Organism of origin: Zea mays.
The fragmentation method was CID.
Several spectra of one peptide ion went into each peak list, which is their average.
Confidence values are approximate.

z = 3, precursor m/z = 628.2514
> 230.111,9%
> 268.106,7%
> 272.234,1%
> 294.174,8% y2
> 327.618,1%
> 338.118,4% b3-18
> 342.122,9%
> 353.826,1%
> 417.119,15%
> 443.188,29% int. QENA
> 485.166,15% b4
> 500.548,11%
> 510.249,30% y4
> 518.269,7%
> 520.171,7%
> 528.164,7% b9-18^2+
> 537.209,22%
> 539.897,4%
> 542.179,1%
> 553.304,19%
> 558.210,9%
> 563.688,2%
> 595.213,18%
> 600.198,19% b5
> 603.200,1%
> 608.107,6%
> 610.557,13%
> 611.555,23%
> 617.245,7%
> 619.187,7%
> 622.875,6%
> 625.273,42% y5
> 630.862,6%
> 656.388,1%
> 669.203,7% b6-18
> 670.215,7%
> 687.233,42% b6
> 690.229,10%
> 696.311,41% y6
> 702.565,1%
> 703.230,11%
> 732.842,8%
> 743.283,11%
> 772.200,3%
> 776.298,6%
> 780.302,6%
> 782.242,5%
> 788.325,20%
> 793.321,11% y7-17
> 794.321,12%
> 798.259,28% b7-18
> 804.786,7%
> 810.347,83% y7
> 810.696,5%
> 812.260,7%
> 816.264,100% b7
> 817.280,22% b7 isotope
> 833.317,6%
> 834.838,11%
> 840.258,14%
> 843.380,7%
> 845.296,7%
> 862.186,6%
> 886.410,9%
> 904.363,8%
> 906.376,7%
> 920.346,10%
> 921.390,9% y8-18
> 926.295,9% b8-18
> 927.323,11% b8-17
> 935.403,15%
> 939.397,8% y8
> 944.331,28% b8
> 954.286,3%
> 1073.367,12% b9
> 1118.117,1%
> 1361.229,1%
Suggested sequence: SMHEDSEQENADSEFK, 0.99
Modified residues: none; Elemental formula: C75H111N21O34S; Monoisotopic mass: 1881.7323 Da; Share of listed intensity explained: 56%; Order not fixed by the main ion series: S1-E4, S13-E14, F15-K16